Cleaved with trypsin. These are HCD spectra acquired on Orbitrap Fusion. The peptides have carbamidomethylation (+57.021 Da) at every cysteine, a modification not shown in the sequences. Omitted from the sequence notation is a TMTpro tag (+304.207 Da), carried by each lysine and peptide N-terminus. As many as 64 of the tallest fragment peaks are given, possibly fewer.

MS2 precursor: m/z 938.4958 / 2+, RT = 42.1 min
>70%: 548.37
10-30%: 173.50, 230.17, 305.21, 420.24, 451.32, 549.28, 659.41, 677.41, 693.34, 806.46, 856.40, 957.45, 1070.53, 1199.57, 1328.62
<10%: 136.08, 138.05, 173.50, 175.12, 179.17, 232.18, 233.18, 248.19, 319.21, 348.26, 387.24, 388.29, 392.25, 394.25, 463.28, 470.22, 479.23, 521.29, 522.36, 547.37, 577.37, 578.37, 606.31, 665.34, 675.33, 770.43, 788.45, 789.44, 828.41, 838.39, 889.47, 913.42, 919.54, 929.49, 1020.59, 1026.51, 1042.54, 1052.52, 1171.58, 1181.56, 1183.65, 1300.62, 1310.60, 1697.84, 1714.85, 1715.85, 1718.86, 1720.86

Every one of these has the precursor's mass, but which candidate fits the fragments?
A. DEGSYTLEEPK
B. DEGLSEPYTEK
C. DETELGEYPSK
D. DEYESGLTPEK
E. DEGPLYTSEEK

Answer: A

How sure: very strong, 99%
Peak assignments: y2 = 548.37, b1 = 420.24, b8 = 1199.57, b9 = 1328.62, y1 = 451.32, b6 = 957.45, b4 = 693.34, tag ion = 305.21, y3-H2O = 659.41, b5 = 856.40, b7 = 1070.53, y3 = 677.41, b2 = 549.28, y4 = 806.46, a5 = 828.41, y5 = 919.54, parent-H2O(2+) = 929.49, a1 = 392.25, b3 = 606.31, b7-H2O = 1052.52, b4-H2O = 675.33, y6 = 1020.59, a2 = 521.29, a4 = 665.34, a8 = 1171.58, a9 = 1300.62, a7 = 1042.54, b5-H2O = 838.39, Imm-Y = 136.08, y4-H2O = 788.45, y7 = 1183.65, b9-H2O = 1310.60, b8-H2O = 1181.56